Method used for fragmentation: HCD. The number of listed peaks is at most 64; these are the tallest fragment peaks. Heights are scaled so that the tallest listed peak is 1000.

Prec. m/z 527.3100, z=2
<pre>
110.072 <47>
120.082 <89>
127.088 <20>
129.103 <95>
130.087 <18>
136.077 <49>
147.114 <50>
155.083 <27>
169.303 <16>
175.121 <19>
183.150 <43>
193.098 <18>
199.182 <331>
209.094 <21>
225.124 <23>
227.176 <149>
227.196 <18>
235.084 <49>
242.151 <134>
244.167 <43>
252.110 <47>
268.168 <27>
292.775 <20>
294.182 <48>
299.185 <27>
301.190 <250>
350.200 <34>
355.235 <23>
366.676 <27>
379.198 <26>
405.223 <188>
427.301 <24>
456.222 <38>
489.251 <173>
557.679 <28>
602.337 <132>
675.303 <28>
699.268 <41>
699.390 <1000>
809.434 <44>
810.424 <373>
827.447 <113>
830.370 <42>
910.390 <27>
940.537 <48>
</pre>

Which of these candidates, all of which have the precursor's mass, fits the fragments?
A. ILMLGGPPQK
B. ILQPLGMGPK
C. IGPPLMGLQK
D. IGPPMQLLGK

B, ILQPLGMGPK.

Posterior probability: 90%
Marked peaks: internal GP-CO (127.088); y1-H2O (129.103); y1-NH3 (130.087); y1 (147.114); internal GP (155.083); a2 (199.182); b2 (227.176); internal LQ (242.151); y2 (244.167); internal PLG (268.168); y3 (301.190); y7 2+ (350.200); b3 (355.235); y5 (489.251); y6 (602.337); y7 (699.390); y8-NH3 (810.424); y8 (827.447); y9 (940.537)